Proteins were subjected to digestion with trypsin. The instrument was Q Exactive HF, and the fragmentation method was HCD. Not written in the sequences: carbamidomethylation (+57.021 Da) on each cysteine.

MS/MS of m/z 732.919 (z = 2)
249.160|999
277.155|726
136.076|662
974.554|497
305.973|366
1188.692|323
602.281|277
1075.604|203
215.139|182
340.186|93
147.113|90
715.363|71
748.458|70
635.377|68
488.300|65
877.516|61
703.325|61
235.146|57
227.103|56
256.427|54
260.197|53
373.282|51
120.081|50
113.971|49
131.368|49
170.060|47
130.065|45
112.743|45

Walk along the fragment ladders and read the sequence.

The precursor, m/z 732.919 with charge state 2+, has neutral mass 1463.823 Da.

Reading from the C-terminal end, the y series starts at water plus a proton (19.018):
y1 147.113: +128.095 = K
y2 260.197: +113.084 = L/I
y3 373.282: +113.085 = L/I
y4 488.300: +115.018 = D
y5 635.377: +147.077 = F
y6 748.458: +113.081 = L/I
y7 877.516: +129.058 = E
y8 974.554: +97.038 = P
y9 1075.604: +101.050 = T
y10 1188.692: +113.088 = L/I
Beyond the last y ion, up to the whole peptide (MH+): 276.14 = maybe L/I + Y; order not shown

So far the sequence reads [276.14 Da]LTPELFDLLK, with masses in place of the unread parts. Each L may be isoleucine.

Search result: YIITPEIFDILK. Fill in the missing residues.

The gap of 276.14 is YI, calculated 276.147.
Total: 1463.828 Da calculated, 1463.823 Da from the precursor.

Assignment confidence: very high, 99%
Fragment assignments: 120.081 is imm F | 136.076 is imm Y | 147.113 is y1 | 215.139 is int(IT) | 227.103 is int(PE) | 249.160 is a2 | 260.197 is y2 | 277.155 is b2 | 340.186 is int(PEI) | 373.282 is y3 | 488.300 is y4 | 602.281 is int(PEIFD) | 635.377 is y5 | 715.363 is int(PEIFDI) | 748.458 is y6 | 877.516 is y7 | 974.554 is y8 | 1075.604 is y9 | 1188.692 is y10